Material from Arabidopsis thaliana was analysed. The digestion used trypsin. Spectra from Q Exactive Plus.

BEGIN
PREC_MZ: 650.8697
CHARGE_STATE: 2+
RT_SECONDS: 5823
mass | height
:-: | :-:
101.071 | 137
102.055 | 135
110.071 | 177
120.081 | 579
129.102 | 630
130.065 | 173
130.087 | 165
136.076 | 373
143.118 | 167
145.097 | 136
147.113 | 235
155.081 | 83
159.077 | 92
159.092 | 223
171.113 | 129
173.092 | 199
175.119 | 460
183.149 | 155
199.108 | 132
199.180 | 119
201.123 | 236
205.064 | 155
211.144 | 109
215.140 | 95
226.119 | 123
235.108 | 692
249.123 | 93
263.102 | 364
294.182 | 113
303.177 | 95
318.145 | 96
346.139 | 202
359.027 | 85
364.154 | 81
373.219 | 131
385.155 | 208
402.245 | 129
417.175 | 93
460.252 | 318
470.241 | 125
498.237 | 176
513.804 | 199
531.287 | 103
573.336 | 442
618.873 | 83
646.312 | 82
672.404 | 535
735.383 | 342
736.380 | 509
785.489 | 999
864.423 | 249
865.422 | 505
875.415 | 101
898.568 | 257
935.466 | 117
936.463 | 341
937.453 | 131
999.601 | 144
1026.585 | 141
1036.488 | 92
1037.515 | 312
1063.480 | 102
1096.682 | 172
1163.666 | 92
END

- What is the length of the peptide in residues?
  12 residues long.

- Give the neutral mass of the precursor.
  From (m/z − 1.00728) × 2 we get 1299.725 Da.

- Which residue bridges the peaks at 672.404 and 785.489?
  Measured gap 113.085 versus residue mass 113.084: a match to leucine or isoleucine (L/I).

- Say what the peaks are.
  175.119 y1 +R | 373.219 y3 +PT | 460.252 y4 +S | 573.336 y5 +L | 672.404 y6 +V | 785.489 y7 +L | 898.568 y8 +I | 1096.682 y10 +PT | 205.064 b2 +M(+15.99)G | 385.155 b4-H2O | 498.237 b5-H2O | 618.873 parent-CH4SO++

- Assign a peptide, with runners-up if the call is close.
  #1 M(+15.99)GPTILVLSPTR: 99%
Likely co-fragmented peptide: DFTAEGFEVQR/2 at m/z 649.81, with 263.102 b2 | 303.177 y2 | 402.245 y3 | 531.287 y4 | 735.383 y6 | 864.423 y7